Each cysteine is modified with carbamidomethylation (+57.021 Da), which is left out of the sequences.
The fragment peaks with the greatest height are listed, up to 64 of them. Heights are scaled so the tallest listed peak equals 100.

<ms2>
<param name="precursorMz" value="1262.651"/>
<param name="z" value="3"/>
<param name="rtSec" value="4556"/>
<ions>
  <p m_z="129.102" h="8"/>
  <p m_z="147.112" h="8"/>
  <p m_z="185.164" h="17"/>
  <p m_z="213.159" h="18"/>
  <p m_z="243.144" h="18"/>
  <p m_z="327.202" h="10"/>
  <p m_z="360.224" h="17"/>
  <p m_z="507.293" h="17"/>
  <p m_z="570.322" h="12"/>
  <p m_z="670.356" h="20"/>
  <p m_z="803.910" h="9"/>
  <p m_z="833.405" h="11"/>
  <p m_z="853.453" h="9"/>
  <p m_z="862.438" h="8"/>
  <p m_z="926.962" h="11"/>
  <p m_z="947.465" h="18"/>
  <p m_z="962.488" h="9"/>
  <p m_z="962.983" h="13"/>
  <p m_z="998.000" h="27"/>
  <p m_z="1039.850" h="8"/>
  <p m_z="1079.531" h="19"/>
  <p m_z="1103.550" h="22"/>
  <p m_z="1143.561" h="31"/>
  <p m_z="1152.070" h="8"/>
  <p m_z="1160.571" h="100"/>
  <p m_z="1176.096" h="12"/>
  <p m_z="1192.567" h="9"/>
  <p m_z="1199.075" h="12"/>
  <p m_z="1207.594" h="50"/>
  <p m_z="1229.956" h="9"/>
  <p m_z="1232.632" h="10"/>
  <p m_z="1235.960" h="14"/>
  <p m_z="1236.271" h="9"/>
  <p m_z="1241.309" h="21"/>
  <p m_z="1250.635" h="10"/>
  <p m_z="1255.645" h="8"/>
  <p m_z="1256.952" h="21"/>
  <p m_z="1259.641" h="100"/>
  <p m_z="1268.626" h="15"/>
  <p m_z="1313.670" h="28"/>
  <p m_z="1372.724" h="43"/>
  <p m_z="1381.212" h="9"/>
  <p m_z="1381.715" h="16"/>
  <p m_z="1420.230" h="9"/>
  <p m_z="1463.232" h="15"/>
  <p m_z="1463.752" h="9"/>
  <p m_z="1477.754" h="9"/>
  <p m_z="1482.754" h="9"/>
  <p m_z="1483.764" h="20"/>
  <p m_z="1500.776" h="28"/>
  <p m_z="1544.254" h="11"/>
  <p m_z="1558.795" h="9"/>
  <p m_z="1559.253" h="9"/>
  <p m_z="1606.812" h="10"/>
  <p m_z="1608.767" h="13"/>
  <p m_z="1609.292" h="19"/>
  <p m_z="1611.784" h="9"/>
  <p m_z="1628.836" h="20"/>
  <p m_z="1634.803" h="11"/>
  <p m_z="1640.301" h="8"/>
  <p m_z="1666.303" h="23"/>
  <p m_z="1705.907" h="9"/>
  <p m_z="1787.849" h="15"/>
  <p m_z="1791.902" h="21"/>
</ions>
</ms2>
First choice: VINKDEYYSRPLQVM[Oxidation]AAYQQIVGGVNYYFNVK (0.90)
PTMs: oxidation on M15
Theoretical neutral mass: 3784.8923 Da
Share of listed intensity explained: 81%
Cleavages seen: 25 of 31
From protein: Cystatin-D (CST5, P28325)
Taxon: Homo sapiens
Measured neutral mass: 3784.931 Da
Peak identities: 129.102 y1-H2O; 147.112 y1; 185.164 a2; 213.159 b2; 243.144 int. NK; 327.202 b3; 360.224 y3; 507.293 y4; 570.322 b5; 670.356 y5; 803.910 b13^2; 833.405 y6; 853.453 b14^2; 862.438 b7; 926.962 b15^2; 947.465 y7; 962.488 b16^2; 962.983 b16^2 M+1; 998.000 b17^2; 1079.531 b18^2; 1103.550 y9; 1143.561 b19^2; 1160.571 y10; 1199.075 b20-NH3^2; 1207.594 b20^2; 1241.309 precursor-CH4SO^3; 1256.952 precursor-NH3^3; 1259.641 y11; 1268.626 b10; 1313.670 b22^2; 1372.724 y12; 1381.212 y24^2; 1381.715 y24^2 M+1; 1420.230 b25^2; 1483.764 y13-NH3; 1500.776 y13; 1544.254 y26^2; 1558.795 b27^2; 1606.812 b13; 1628.836 y14; 1640.301 b28^2; 1666.303 y28^2; 1705.907 b14; 1791.902 y15

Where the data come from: Species of origin: Homo sapiens. Proteins were cut into peptides with trypsin. Fragmentation was done with HCD.